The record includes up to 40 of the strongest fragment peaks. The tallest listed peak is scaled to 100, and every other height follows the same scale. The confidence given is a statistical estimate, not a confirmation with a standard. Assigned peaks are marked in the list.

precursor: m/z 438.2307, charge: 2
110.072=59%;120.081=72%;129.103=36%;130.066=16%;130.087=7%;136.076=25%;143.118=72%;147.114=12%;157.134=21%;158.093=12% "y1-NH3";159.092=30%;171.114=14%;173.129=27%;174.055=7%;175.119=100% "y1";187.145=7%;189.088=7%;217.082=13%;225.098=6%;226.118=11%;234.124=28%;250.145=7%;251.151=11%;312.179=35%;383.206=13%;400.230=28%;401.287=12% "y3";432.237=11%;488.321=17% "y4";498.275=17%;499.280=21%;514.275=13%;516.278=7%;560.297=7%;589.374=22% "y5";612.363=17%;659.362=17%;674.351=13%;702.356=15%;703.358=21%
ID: NGDTSLLR - very strong
Chemical formula: C35H62N12O14 | Calculated monoisotopic mass: 874.4508 Da | Error: -4.6 ppm | Share of listed intensity explained: 18% | Bond coverage: 4 of 7 | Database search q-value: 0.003 | Protein match: NIMA-interacting protein TinC (NCU03125, Q7SFX0) | Protein positions: 309-316 | Organism: Neurospora crassa | Observed mass: 874.447 Da | Order not shown by the fragments: N1-D3

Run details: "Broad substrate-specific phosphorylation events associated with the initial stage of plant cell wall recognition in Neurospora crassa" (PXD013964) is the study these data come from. Organism of origin: Neurospora crassa. Conditions of this sample: strain: FGSC 2489; genotype: wild type; medium: Vogel's salts, pre-grown on 2% sucrose; treatment: D-xylose; dose: 2 mM; time: 2 minute. The protein sample was treated with trypsin for digestion. Acquisition was done on Q Exactive.